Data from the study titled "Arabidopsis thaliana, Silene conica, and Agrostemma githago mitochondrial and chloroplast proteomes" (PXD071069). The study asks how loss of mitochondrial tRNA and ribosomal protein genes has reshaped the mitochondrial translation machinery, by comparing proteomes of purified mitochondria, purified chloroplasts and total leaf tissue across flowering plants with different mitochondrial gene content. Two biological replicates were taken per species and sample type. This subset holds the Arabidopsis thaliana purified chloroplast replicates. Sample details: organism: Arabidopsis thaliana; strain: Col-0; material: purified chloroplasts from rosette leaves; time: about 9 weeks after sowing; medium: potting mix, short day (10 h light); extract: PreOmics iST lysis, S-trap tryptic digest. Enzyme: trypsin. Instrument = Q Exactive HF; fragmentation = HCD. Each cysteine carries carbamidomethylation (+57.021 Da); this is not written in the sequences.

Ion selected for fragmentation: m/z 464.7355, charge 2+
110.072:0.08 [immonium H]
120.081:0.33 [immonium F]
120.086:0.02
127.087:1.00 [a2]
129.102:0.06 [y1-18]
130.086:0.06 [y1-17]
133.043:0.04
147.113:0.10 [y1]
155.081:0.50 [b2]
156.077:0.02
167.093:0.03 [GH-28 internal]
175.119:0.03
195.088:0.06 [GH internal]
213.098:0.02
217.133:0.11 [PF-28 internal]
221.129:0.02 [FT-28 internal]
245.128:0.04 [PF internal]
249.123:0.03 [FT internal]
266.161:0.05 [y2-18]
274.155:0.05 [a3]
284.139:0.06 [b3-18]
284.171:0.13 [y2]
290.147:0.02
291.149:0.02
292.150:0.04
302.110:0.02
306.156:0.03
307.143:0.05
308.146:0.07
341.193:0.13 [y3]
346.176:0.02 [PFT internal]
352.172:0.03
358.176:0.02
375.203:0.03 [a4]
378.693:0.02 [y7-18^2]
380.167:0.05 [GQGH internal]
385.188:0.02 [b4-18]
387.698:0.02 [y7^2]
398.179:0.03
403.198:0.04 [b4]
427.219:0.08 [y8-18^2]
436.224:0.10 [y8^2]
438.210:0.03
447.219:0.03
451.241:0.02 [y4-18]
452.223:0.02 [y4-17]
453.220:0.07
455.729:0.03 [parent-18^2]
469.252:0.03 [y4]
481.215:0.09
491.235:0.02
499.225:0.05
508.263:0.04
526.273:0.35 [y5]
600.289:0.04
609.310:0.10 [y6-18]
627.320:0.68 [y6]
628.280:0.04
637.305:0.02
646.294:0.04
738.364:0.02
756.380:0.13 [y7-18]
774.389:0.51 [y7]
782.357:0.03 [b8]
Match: GPFTGQGHK
Probability correct: 99%
Molecular formula: C41H61N13O12
Intensity explained: 84%
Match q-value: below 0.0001
Order not shown by the fragments: none